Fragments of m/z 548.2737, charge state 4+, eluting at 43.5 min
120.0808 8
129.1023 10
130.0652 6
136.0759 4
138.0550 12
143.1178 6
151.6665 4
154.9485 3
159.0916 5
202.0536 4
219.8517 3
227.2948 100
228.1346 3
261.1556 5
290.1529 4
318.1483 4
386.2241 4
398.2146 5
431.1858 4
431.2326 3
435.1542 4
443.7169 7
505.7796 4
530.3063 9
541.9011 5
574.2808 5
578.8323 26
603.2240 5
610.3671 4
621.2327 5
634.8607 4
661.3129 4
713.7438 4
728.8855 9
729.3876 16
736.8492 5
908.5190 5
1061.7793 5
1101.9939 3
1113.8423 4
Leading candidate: AM(ox)DTWLNADPHNVVVLHNK, strong, 90%
Modifications: oxidation on M2
Calculated monoisotopic mass: 2189.0688 Da
Precursor error: -1.4 ppm
Intensity explained: 28%
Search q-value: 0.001
Taxon: Homo sapiens
Observed mass: 2189.066 Da
Order taken from the database: A1-T4, N7-D9, H11-V14, V15-L16, N18-K19
Fragment assignments: {"129.1023": "y1-H2O", "159.0916": "imm(W)", "261.1556": "y2", "386.2241": "y10^3", "398.2146": "y3", "435.1542": "b4", "530.3063": "y9^2", "578.8323": "y10^2", "603.2240": "b5-H2O", "610.3671": "y5", "621.2327": "b5", "728.8855": "y13^2"}

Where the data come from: Biological source: Homo sapiens. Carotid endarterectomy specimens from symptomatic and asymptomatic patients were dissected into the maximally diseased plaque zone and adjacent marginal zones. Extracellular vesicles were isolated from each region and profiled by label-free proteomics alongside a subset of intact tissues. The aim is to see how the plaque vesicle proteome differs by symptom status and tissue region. Proteins were proteolysed with trypsin. The fragmentation method was HCD, and the measurements were made on Orbitrap Exploris 480.